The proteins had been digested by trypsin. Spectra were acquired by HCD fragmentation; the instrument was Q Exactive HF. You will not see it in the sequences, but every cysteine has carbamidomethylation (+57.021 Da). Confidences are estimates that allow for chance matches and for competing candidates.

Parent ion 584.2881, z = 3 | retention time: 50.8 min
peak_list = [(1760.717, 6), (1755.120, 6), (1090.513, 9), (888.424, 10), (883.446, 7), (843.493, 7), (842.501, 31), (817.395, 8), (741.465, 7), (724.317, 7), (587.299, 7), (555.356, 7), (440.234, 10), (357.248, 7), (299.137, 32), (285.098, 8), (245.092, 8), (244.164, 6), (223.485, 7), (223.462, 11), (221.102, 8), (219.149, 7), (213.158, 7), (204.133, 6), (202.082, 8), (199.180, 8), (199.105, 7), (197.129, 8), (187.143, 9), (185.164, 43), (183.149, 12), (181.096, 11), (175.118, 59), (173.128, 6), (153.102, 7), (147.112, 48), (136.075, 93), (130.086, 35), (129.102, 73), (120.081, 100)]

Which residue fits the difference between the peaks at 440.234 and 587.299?
The peaks are 147.065 apart, matching phenylalanine (F) with residue mass 147.068.

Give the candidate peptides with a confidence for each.
#1 LVPM[+15.9949]GFTTATEFHQR: 99%

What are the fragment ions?
120.08,Imm-F
175.12,y(1)
185.16,a(2)
213.16,b(2)
440.23,y(3)
587.30,y(4)
817.40,y(6)
888.42,y(7)
1090.51,y(9)

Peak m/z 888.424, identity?
m/z 888.424 corresponds to y(7), i.e. the last 7 residues (ATEFHQR), charge 1+.

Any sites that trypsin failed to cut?
There are none.